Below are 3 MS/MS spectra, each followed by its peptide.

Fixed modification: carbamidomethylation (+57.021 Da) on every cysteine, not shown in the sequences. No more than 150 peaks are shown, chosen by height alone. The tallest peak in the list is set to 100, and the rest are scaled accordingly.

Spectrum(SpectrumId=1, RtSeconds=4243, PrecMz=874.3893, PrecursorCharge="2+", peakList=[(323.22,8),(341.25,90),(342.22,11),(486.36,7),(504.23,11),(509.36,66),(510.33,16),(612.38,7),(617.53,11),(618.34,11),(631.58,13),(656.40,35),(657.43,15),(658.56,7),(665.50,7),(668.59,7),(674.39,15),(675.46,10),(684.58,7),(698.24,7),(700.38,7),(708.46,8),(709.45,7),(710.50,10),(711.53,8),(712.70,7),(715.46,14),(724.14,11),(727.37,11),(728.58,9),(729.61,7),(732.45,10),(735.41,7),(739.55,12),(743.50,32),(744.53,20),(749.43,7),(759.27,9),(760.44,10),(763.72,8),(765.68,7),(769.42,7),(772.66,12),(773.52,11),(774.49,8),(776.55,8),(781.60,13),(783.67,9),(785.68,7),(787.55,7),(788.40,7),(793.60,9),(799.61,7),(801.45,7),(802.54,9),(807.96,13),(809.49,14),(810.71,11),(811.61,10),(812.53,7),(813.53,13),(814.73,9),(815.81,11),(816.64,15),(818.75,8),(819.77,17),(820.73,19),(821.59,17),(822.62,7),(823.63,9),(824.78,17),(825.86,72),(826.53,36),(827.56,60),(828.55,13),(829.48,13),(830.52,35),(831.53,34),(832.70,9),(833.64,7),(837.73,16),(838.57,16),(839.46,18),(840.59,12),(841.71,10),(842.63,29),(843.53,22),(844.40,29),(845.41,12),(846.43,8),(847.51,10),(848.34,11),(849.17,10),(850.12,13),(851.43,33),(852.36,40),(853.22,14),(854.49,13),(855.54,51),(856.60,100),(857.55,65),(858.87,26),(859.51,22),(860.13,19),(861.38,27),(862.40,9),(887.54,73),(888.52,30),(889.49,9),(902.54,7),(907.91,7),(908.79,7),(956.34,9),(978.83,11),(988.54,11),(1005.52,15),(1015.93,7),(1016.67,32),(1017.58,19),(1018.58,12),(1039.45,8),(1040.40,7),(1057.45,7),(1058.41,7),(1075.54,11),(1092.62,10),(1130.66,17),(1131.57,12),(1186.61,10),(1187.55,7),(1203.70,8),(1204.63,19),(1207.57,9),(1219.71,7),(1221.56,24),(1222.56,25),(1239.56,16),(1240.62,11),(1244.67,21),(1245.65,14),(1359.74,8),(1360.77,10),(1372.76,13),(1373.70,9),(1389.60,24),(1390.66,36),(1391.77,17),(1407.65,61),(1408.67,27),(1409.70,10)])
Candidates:
- VSDSDNNEGSSFPAPPK: 99%
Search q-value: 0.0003
Species: Homo sapiens
Neutral mass: 1746.764 Da
Order not shown by the fragments: V1-S2, D3-S4, P13-A14, P15-K17
Ion assignments:
y3: 341.25
b5-H2O: 486.36
b5: 504.23
y5: 509.36
y5+i: 510.33
b6: 618.34
y6: 656.40
y6+i: 657.43
b7: 732.45
y7: 743.50
y7+i: 744.53
y15^2: 781.60
y8-NH3: 813.53
y8: 830.52
b8-NH3: 844.40
b8-NH3+i: 845.41
b8: 861.38
b8+i: 862.40
y9: 887.54
y9+i: 888.52
b10: 1005.52
y10: 1016.67
y10+i: 1017.58
y11: 1130.66
y11+i: 1131.57
b12-H2O: 1221.56
b12-NH3: 1222.56
b12: 1239.56
b12+i: 1240.62
y12: 1244.67
y12+i: 1245.65
y13: 1359.74
b14-H2O: 1389.60
b14: 1407.65
b14+i: 1408.67

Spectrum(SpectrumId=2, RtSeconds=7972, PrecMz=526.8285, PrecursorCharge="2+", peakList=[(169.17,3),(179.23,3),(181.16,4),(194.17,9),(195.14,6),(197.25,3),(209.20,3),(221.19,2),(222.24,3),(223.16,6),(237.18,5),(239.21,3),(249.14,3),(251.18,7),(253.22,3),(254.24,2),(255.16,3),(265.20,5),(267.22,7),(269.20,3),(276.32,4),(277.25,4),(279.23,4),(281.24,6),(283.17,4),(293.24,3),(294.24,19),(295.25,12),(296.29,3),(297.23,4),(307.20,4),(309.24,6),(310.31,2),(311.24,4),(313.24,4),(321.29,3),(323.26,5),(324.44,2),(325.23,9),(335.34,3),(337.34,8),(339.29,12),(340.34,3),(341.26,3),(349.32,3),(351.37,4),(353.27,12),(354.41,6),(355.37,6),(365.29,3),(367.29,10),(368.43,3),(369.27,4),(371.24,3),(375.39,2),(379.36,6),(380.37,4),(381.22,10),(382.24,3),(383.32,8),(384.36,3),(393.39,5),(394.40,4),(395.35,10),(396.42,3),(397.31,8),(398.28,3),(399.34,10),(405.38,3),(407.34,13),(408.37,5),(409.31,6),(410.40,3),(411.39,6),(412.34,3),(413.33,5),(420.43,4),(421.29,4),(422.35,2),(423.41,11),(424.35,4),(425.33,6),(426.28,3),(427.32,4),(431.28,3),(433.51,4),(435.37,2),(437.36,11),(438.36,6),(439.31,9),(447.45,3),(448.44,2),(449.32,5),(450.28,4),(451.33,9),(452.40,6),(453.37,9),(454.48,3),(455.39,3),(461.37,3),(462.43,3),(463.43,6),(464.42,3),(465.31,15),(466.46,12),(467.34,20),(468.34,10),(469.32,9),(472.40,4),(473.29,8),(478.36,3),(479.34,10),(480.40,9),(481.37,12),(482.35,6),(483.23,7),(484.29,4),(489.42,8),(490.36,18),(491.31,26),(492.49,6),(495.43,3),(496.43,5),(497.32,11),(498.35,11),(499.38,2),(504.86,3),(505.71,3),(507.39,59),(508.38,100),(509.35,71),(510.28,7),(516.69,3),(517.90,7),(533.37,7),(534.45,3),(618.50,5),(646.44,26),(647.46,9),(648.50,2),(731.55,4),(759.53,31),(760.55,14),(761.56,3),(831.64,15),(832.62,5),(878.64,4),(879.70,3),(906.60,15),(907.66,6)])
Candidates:
- KYILQLFK: 90%
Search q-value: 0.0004
Species: Homo sapiens
Neutral mass: 1051.642 Da
Order not shown by the fragments: K1-I3, L4-Q5
Ion assignments:
y2: 294.24
b3: 405.38
y3: 407.34
y3+i: 408.37
a4: 490.36
b5: 646.44
b5+i: 647.46
b6: 759.53
b6+i: 760.55
b7: 906.60

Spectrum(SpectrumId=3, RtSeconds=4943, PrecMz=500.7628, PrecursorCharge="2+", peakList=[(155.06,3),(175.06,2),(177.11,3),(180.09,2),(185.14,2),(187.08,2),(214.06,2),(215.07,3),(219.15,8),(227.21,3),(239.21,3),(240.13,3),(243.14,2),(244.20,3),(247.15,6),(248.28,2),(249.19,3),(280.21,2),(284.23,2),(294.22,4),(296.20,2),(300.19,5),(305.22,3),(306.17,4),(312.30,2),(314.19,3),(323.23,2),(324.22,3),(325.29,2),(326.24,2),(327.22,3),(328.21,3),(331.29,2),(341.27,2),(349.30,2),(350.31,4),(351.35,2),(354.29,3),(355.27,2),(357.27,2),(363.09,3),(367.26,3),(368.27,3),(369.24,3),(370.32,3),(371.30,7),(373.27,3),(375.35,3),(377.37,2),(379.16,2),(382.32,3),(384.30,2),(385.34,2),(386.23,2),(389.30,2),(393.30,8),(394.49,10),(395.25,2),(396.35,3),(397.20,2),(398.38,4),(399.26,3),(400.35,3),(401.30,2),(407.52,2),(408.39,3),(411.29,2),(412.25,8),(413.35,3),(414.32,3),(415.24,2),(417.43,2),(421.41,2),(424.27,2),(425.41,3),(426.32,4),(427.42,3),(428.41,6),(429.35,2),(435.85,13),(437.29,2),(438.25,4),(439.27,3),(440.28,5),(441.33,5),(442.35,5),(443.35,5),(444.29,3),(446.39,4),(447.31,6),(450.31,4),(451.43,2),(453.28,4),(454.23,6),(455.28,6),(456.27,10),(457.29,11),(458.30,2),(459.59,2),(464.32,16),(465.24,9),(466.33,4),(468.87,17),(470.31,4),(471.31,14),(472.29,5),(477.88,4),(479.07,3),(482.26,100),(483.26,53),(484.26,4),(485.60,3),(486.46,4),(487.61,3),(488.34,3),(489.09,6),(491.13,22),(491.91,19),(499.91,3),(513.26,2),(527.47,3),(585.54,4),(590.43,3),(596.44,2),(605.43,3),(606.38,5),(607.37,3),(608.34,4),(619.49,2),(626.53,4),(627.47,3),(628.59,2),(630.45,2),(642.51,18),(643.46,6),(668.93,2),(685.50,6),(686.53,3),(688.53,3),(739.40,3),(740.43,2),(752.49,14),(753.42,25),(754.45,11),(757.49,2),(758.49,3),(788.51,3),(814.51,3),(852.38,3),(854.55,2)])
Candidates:
- TM[Oxidation]M[Oxidation]LVVFK: 90%
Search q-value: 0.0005
Neutral mass: 999.511 Da
Order not shown by the fragments: T1-M2, M3-V5
Ion assignments:
b2: 249.19
y2: 294.22
y3: 393.30
b4-H2O: 491.13
b5: 608.34
y6: 752.49
b7: 854.55

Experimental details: Sampled organism(s): Homo sapiens. The study compares the proteome of ruptured (ulcerated) regions of human carotid atherosclerotic plaques with stable plaque tissue from the same specimens, using the PROTOMAP approach. Enzyme: trypsin. Acquired with CID fragmentation. Fragments were measured at unit resolution, so match them within 0.5 m/z.